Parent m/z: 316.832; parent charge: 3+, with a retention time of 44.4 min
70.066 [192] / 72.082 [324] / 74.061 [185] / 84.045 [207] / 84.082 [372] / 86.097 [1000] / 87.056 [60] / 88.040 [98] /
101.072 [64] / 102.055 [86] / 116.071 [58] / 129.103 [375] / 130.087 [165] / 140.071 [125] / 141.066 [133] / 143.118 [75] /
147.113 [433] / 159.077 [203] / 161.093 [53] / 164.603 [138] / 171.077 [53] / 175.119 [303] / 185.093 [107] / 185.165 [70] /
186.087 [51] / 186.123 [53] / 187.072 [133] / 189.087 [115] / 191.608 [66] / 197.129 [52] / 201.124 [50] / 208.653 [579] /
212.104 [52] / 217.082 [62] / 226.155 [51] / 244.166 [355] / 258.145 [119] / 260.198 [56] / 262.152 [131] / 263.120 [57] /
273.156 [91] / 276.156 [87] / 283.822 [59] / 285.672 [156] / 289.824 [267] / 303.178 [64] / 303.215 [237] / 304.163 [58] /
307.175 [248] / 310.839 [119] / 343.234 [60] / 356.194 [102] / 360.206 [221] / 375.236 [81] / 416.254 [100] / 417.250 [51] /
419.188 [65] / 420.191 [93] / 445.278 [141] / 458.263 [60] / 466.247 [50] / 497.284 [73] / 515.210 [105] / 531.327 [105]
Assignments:
y1	147.11
y1 2+	74.06
y2	244.17
y3	343.23
y4	458.26
b2	186.12
b3	273.16
b4	420.19
y1-H2O	129.10
y1-NH3	130.09
y2-H2O	226.16
b4-CH4SO	356.19
immonium P	70.07
immonium V	72.08
immonium K-NH3	84.08
immonium D	88.04
Interpretation: KGSM[+15.9949]ADVPK
Assignment confidence: 99%
Modified residues: oxidation on M4; Matched intensity: 32%; Measured neutral mass: 947.474 Da; Stretches of unproven order: K1-G2

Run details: Origin (species): Saccharomyces cerevisiae. The sample: treatment: anti-FLAG pull-down (bait Xrn1-FLAG); extract: SDS-PAGE in-gel tryptic digest. Digestion: trypsin. For these measurements the instrument was Q Exactive and fragmentation was done by HCD.